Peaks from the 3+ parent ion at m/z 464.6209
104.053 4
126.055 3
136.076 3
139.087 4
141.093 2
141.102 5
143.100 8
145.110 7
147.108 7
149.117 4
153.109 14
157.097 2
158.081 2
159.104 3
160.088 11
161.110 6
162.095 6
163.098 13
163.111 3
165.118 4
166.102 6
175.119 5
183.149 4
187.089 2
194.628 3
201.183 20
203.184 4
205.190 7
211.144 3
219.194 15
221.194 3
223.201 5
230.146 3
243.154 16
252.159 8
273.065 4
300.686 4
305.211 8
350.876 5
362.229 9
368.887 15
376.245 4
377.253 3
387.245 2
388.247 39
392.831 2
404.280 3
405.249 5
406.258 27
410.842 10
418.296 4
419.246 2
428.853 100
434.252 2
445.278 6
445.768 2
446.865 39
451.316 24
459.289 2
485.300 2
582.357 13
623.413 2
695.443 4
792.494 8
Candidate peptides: {"(+304.21)-TPPPLMK(+304.21)": 0.95}
Mods: an iTRAQ 8-plex tag on the N-terminus and an iTRAQ 8-plex tag on K7
Elemental formula: C50[13C]14H110N14[15N]2O15S
Precursor error: -4.2 ppm
Explained intensity: 17%
Backbone bonds with an ion: 6 of 6
Interpreted peaks: {"406.258": "b1", "451.316": "y1", "582.357": "y2", "792.494": "y4", "305.211": "intact tag", "445.278": "y5++", "104.053": "immonium M", "695.443": "y3", "485.300": "b2-H2O"}

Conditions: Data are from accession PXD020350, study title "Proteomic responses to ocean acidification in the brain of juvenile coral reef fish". The biological material was derived from Acanthochromis polyacanthus. Conditions of this sample: material: whole brain; time: juvenile, 5 weeks old; extract: protein, tryptic peptides, SCX fractionated; mixed channels: control and elevated CO2 (short-term, long-term, inter-generational) for sensitive and tolerant parental phenotypes. Protein digestion was performed with trypsin. Measurements were performed with Q Exactive HF as the instrument.